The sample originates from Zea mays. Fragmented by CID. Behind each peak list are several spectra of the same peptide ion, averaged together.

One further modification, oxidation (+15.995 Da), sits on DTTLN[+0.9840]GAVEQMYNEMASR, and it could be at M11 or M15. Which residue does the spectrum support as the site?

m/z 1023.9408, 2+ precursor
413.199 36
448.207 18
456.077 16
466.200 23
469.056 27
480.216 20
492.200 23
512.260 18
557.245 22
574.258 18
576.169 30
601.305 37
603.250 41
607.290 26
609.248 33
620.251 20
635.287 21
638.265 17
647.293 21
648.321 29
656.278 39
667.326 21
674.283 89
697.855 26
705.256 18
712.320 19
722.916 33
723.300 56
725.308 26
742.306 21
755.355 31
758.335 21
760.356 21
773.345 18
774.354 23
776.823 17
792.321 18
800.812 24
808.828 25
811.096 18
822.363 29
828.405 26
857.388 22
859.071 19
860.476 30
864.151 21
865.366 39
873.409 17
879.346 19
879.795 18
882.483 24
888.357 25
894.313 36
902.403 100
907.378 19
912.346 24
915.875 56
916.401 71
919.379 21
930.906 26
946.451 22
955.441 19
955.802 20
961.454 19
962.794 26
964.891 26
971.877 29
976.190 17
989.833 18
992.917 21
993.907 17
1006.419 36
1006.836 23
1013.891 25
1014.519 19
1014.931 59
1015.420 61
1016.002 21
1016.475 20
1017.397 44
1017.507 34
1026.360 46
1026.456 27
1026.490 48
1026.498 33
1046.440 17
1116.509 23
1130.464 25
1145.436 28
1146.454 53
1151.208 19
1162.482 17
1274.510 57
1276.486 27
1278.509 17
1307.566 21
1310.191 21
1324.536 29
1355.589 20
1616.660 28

When tested against y5 at 609.248, y6 at 723.300 and b12 at 1324.536, the placement at M15 holds and the placement at M11 does not. The modification is located at M15, i.e. DTTLN[+0.9840]GAVEQMYNEM[+15.9949]ASR.

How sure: confident
Matched peaks: 413.199 [b4-H2O], 480.216 [y4], 603.250 [b6], 609.248 [y5], 656.278 [b7-H2O], 674.283 [b7], 723.300 [y6], 742.306 [y13-H2O 2+], 755.355 [b8-H2O], 773.345 [b8], 776.823 [y14-CH4SO 2+], 808.828 [y14 2+], 822.363 [y7-CH4SO], 865.366 [y15 2+], 902.403 [b9], 907.378 [y16-NH3 2+], 915.875 [y16 2+], 1014.931 [precursor-H2O 2+], 1015.420 [precursor-NH3 2+], 1017.397 [y8], 1145.436 [y9], 1274.510 [y10], 1307.566 [b12-NH3], 1324.536 [b12], 1355.589 [y11-H2O], 1616.660 [y14]